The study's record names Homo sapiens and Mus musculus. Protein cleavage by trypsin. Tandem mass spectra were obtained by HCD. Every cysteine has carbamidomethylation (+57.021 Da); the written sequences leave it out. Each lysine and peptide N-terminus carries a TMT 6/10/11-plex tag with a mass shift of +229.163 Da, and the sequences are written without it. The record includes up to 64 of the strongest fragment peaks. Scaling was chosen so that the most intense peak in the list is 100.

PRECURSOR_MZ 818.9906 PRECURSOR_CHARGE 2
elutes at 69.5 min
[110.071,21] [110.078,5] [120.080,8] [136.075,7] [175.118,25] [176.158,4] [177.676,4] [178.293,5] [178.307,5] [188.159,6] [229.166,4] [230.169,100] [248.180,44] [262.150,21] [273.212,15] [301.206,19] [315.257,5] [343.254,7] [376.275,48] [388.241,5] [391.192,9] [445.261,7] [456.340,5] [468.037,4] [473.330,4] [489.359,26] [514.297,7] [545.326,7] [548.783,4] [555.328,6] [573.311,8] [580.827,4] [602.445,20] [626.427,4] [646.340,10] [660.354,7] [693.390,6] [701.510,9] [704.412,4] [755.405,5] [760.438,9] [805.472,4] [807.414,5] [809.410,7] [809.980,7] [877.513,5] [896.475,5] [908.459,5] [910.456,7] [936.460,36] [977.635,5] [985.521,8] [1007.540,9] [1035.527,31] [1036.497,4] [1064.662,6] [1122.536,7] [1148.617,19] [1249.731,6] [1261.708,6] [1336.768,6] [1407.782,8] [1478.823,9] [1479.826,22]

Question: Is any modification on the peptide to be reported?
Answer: No, nothing to report.

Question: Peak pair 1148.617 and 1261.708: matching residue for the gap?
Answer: The spacing comes out at 113.091. That corresponds to leucine or isoleucine (L/I), residue mass 113.084.

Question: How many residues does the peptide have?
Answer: It contains 11 residues.

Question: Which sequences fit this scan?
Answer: ASGQSFEVILK
Assignment confidence: 0.99
Not ruled out: none close

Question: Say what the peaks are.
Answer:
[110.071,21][unassigned] [110.078,5][unassigned] [120.080,8][imm(F)] [136.075,7][unassigned] [175.118,25][unassigned] [176.158,4][unassigned] [177.676,4][unassigned] [178.293,5][unassigned] [178.307,5][unassigned] [188.159,6][unassigned] [229.166,4][unassigned] [230.169,100][cleaved tag] [248.180,44][unassigned] [262.150,21][unassigned] [273.212,15][a1] [301.206,19][b1] [315.257,5][unassigned] [343.254,7][unassigned] [376.275,48][y1] [388.241,5][b2] [391.192,9][unassigned] [445.261,7][b3] [456.340,5][unassigned] [468.037,4][unassigned] [473.330,4][unassigned] [489.359,26][y2] [514.297,7][unassigned] [545.326,7][a4] [548.783,4][unassigned] [555.328,6][unassigned] [573.311,8][b4] [580.827,4][unassigned] [602.445,20][y3] [626.427,4][unassigned] [646.340,10][unassigned] [660.354,7][b5] [693.390,6][unassigned] [701.510,9][y4] [704.412,4][unassigned] [755.405,5][unassigned] [760.438,9][unassigned] [805.472,4][unassigned] [807.414,5][b6] [809.410,7][unassigned] [809.980,7][parent-H2O^2] [877.513,5][unassigned] [896.475,5][unassigned] [908.459,5][unassigned] [910.456,7][unassigned] [936.460,36][b7] [977.635,5][y6] [985.521,8][unassigned] [1007.540,9][a8] [1035.527,31][b8] [1036.497,4][unassigned] [1064.662,6][y7] [1122.536,7][unassigned] [1148.617,19][b9] [1249.731,6][y9] [1261.708,6][b10] [1336.768,6][y10] [1407.782,8][unassigned] [1478.823,9][unassigned] [1479.826,22][unassigned]

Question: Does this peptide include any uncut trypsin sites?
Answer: No missed cleavages.